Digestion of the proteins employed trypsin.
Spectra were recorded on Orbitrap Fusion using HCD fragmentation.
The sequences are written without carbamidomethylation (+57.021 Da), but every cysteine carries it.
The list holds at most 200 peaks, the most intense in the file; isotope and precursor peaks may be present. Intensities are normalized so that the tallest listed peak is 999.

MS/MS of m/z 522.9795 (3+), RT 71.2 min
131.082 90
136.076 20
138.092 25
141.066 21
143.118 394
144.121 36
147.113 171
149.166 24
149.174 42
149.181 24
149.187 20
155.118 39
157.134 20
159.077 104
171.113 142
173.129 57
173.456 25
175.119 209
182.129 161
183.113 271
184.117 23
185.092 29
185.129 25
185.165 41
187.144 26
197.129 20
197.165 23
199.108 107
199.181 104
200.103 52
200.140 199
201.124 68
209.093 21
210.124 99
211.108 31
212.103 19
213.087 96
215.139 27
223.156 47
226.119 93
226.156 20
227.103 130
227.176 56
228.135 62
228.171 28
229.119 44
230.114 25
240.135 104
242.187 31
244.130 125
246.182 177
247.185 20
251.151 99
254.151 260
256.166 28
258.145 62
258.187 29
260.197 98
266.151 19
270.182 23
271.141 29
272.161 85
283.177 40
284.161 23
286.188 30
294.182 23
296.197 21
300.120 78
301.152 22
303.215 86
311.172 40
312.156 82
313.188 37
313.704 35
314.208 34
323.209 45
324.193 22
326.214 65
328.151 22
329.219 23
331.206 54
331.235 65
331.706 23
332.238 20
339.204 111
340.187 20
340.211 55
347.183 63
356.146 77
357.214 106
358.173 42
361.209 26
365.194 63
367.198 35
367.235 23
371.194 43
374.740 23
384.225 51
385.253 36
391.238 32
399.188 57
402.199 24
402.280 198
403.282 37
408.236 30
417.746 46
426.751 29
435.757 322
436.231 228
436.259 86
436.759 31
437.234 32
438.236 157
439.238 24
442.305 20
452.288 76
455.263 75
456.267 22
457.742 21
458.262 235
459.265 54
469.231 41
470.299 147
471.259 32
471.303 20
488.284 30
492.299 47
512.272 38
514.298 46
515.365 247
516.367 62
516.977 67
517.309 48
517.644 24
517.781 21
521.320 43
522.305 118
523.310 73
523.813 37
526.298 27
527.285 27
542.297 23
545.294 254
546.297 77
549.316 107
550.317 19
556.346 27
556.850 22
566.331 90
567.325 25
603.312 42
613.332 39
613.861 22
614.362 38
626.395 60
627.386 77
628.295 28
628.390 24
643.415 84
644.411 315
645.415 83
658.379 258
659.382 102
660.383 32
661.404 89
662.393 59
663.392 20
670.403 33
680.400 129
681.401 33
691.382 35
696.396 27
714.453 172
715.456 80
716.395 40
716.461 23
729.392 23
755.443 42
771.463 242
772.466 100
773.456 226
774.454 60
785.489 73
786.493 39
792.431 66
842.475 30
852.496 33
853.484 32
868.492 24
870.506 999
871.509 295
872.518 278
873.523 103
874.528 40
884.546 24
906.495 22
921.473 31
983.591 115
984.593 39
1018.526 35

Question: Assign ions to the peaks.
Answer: y7 at 870.506, y7(2+) at 435.757, y5 at 644.411, y7 isotope at 871.509, y7 2nd isotope at 872.518, y4 at 515.365, y6 at 773.456, y1 at 175.119, a2 at 200.140, y3 at 402.280, b4-18 at 438.236, LDKL internal at 470.299, b6-17 at 680.400, y8 at 983.591, LDK internal at 357.214, y7 3rd isotope at 873.523, b2-18 at 210.124, b5-18 at 566.331, y11-18(2+) at 661.404, y7(2+) isotope at 436.259, y2 at 303.215, y5 isotope at 645.415, y5-17 at 627.386, PEE internal at 356.146, precursor-18(3+) at 516.977, y4 isotope at 516.367, b2 at 228.135, y5-18 at 626.395, y6 isotope at 774.454, precursor-18(3+) isotope at 517.309, y8(2+) at 492.299, b3-18 at 323.209, y6-18 at 755.443, LPEE internal at 469.231, y8 isotope at 984.593, y3 isotope at 403.282, y3-17 at 385.253, y5-18(2+) at 313.704, y11(2+) at 670.403, b6-17 isotope at 681.401, y7-18 at 852.496, y7-17 at 853.484, b2-17 at 211.108, y7(2+) 2nd isotope at 436.759, y2-17 at 286.188, y4(2+) at 258.187, y7-18(2+) at 426.751, PEEIVK internal at 696.396, y9(2+) at 556.346, b4-18 isotope at 439.238, y5-17 isotope at 628.390, precursor-18(3+) 2nd isotope at 517.644, b5-17(2+) at 284.161, y9(2+) isotope at 556.850, y10(2+) at 613.861, b8-17 at 906.495, b3-17 at 324.193, b9-18(2+) at 517.781, LDKL internal isotope at 471.303, LPE internal at 340.187

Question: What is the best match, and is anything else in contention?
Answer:
#1 QVLDKLPEEIVKR (99%)
Apparently also in the isolation window: ASILISPDVK (2+, m/z 521.81): y1 at 147.113, b2 at 159.077, y2 at 246.182, b3 at 272.161, y3 at 361.209, y4 at 458.262, y5 at 545.294, y6 at 658.379, y7 at 771.463, y8 at 884.546